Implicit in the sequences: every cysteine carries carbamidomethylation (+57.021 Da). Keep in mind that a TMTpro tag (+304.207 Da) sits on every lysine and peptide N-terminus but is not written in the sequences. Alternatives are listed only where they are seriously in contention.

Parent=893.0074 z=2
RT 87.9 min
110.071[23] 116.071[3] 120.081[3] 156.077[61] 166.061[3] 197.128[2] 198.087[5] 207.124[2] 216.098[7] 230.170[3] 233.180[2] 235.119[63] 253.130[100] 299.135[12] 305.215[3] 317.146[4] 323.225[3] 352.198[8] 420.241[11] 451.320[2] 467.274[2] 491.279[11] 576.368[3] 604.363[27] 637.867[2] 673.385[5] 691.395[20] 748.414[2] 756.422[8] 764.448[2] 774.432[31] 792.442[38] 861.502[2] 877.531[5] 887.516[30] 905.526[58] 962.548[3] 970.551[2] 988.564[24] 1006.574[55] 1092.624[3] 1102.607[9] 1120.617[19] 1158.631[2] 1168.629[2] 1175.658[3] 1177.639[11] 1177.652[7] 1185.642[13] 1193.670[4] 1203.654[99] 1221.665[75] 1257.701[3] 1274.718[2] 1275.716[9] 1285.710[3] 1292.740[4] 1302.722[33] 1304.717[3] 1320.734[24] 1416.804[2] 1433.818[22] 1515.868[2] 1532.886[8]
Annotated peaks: y1 +H at 156.08, y2 +P at 253.13, y3 +V at 352.20, b1 +D at 420.24, b2 +A at 491.28, b3 +L at 604.36, b4 +S at 691.40, b5 +T at 792.44, b6 +L at 905.53, b7 +T at 1006.57, b8 +N at 1120.62, b9 +T at 1221.67, b10 +V at 1320.73, b11 +I at 1433.82, b12 +V at 1532.89, y2-H2O at 235.12, b4-H2O at 673.39, b5-H2O at 774.43, b6-H2O at 887.52, b7-H2O at 988.56, b8-H2O at 1102.61, b9-H2O at 1203.65, b10-H2O at 1302.72, b12-NH3 at 1515.87, a3 at 576.37, a5 at 764.45, a6 at 877.53, a8 at 1092.62, a9 at 1193.67, a10 at 1292.74, internal VP at 197.13, internal TN-H2O at 198.09, internal TN at 216.10, internal TNT-H2O at 299.14, internal TNT at 317.15, immonium H at 110.07, tag ion at 305.22
Call: DALSTLTNTVIVPH, 99%
Modified residues: only the fixed ones
Chemical formula: C73[13C]7H134N18[15N]2O25
Precursor error: -0.1 ppm
Explained intensity: 90%
Cleavages seen: 13 of 13
Order not fixed by the main ion series: none

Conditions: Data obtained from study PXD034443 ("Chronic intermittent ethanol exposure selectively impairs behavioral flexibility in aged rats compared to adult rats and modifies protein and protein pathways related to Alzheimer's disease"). Sample species: Rattus norvegicus. The sample: material: hippocampus; time: aged (70 weeks old at start); tmt mix: ethanol gavage and water gavage rats; fraction: 8. The digestion used trypsin. Spectra were acquired on Q Exactive HF.